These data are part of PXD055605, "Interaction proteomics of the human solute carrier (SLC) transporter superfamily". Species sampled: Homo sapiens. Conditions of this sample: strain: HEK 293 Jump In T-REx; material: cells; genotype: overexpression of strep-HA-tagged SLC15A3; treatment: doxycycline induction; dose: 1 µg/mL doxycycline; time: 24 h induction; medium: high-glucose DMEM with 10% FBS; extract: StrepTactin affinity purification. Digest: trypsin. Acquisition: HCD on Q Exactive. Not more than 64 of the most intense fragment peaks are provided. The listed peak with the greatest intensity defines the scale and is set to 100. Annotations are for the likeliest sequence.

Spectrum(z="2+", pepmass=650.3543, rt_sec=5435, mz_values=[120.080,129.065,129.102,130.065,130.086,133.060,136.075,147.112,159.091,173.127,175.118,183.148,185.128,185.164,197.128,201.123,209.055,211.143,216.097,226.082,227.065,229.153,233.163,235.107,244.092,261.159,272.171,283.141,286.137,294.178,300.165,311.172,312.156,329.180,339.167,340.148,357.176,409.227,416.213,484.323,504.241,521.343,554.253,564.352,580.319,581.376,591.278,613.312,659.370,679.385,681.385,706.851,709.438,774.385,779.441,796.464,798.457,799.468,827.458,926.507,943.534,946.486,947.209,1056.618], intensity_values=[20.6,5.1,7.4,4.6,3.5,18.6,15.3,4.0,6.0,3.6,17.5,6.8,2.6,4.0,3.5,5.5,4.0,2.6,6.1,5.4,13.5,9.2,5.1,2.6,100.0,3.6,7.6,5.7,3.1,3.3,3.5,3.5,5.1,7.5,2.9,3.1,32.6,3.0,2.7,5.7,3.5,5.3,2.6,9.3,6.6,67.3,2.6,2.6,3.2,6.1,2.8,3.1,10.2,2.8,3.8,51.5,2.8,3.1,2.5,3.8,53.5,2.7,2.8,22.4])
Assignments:
175.118,y1
484.323,y4
581.376,y5
709.438,y6
796.464,y7
943.534,y8
1056.618,y9
244.092,b2
357.176,b3
504.241,b4
591.278,b5
564.352,y5-NH3
779.441,y7-NH3
926.507,y8-NH3
226.082,b2-H2O
227.065,b2-NH3
339.167,b3-H2O
340.148,b3-NH3
216.097,a2
329.180,a3
197.128,int(PV)
233.163,int(LF-CO)
235.107,int(FS)
261.159,int(LF)
294.178,int(PPV)
120.080,Imm-F
Candidates:
1) DQLFSQPPVLR, 0.99
Monoisotopic mass: 1298.6983 Da
Precursor mass error: -3.3 ppm
Matched intensity: 71%
Bond coverage: 7 of 10
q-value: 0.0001
Organism: Homo sapiens
Precursor neutral mass: 1298.694 Da